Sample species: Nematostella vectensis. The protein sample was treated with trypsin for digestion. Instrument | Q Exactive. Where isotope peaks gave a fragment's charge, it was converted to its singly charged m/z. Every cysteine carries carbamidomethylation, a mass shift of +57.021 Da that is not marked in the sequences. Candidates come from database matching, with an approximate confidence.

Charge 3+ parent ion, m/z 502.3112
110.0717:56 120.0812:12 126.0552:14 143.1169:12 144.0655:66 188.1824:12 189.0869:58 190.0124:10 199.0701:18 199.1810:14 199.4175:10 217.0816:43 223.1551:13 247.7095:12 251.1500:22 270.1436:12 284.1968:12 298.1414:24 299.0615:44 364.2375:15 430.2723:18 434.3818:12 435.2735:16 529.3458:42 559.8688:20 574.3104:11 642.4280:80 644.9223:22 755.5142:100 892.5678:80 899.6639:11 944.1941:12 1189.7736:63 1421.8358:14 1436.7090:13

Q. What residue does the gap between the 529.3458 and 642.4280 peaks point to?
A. The gap equals 113.0822 and corresponds to leucine or isoleucine (L/I), which has a residue mass of 113.0841.

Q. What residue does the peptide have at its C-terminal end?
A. Arginine, R.

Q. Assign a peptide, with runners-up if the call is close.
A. DTVAILHLLVALAR
Certainty: firm
Other possibilities: -

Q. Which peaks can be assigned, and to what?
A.
430.27	y4
529.35	y5 +V
642.43	y6 +L
755.51	y7 +L
892.57	y8 +H
559.87	y10++ +IL
1189.77	y11 +A
644.92	y12++ +V
217.08	b2 +DT
199.07	b2-H2O
298.14	b3-H2O
189.09	a2
223.16	int. LH-CO
251.15	int. LH
284.20	int. VAI
110.07	imm(H)

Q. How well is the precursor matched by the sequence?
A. Theory gives m/z 502.3118; the error is then -1.3 ppm.

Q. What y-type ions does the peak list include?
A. y4, y5, y6, y7, y8, y10, y11 and y12.

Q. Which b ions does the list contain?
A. b2.

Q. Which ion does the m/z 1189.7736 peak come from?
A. The ion y11 accounts for m/z 1189.7736: the last 11 residues (AILHLLVALAR), charge 1+.